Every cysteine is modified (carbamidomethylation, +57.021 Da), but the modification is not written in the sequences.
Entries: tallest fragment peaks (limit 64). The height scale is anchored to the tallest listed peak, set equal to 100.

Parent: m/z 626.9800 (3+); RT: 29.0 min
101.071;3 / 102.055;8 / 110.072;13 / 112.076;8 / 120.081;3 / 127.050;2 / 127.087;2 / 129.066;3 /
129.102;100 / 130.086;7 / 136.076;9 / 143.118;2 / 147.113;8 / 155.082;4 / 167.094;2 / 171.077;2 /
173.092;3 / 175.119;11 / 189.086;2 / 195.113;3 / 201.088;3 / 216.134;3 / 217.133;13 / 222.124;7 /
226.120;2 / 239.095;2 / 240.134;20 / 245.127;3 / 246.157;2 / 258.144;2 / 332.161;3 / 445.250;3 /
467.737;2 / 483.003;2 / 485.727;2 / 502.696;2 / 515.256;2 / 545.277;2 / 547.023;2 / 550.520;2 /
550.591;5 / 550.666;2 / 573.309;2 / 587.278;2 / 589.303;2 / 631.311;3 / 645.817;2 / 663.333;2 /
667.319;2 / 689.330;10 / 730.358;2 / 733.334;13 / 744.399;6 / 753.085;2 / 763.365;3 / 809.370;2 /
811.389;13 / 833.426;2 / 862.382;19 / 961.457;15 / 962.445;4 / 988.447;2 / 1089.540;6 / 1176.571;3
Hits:
* EKPFSNSKVECQAQAR (0.90)
PTMs: only the fixed ones
Elemental formula: C78H127N25O27S
Mass error: +6.8 ppm
Intensity explained: 36%
Cleavages seen: 12 of 15
Protein's organism: Homo sapiens
Order not shown by the fragments: E1-K2, P3-F4, A13-Q14
What each peak is:
101.071;3 imm(Q) / 102.055;8 a_1 / 110.072;13 none / 112.076;8 none / 120.081;3 imm(F) / 127.050;2 none / 127.087;2 none / 129.066;3 none /
129.102;100 none / 130.086;7 none / 136.076;9 none / 143.118;2 none / 147.113;8 none / 155.082;4 none / 167.094;2 none / 171.077;2 none /
173.092;3 none / 175.119;11 y_1 / 189.086;2 none / 195.113;3 none / 201.088;3 none / 216.134;3 none / 217.133;13 none / 222.124;7 none /
226.120;2 none / 239.095;2 none / 240.134;20 b_2-H2O / 245.127;3 none / 246.157;2 y_2 / 258.144;2 b_2 / 332.161;3 int PFS / 445.250;3 y_4 /
467.737;2 none / 483.003;2 none / 485.727;2 none / 502.696;2 none / 515.256;2 none / 545.277;2 y_9++ / 547.023;2 none / 550.520;2 none /
550.591;5 none / 550.666;2 none / 573.309;2 y_5 / 587.278;2 none / 589.303;2 b_5 / 631.311;3 none / 645.817;2 y_11++ / 663.333;2 none /
667.319;2 none / 689.330;10 y_12++ / 730.358;2 none / 733.334;13 y_6 / 744.399;6 none / 753.085;2 none / 763.365;3 none / 809.370;2 none /
811.389;13 y_14++ / 833.426;2 none / 862.382;19 y_7 / 961.457;15 y_8 / 962.445;4 none / 988.447;2 none / 1089.540;6 y_9 / 1176.571;3 y_10

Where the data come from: Source organism: Homo sapiens. Conditions of this sample: material: peripheral blood mononuclear cells; treatment: untreated control; extract: nuclear proteins; method: Q Exactive LC-MS/MS. Enzyme: trypsin. How were the ions fragmented? By HCD.